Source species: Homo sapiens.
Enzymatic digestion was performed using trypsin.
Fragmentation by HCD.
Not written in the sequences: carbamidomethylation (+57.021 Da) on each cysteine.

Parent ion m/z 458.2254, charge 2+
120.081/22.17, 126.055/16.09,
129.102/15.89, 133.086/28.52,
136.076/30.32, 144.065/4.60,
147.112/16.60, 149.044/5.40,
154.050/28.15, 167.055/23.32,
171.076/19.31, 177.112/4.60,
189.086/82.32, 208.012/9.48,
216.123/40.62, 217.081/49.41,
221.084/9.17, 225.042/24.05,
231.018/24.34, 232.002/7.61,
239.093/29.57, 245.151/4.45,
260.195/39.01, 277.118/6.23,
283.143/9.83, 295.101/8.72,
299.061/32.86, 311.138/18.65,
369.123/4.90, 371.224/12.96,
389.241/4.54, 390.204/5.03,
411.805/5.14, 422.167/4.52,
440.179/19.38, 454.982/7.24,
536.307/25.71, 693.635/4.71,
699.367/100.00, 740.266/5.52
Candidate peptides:
  SEYFELK (99%)
Modified residues: none; Chemical formula: C43H62N8O14; Share of listed intensity explained: 57%; Protein: SLIT and NTRK-like protein 4 (SLITRK4, Q8IW52)
Fragment matches: 147.112 y1, 260.195 y2, 389.241 y3, 536.307 y4, 699.367 y5, 217.081 b2, 129.102 y1-H2O, 371.224 y3-H2O, 189.086 a2, 277.118 internal FE, 283.143 internal YF-CO, 311.138 internal YF, 390.204 internal FEL, 422.167 internal EYF-H2O, 440.179 internal EYF, 120.081 imm. F, 136.076 imm. Y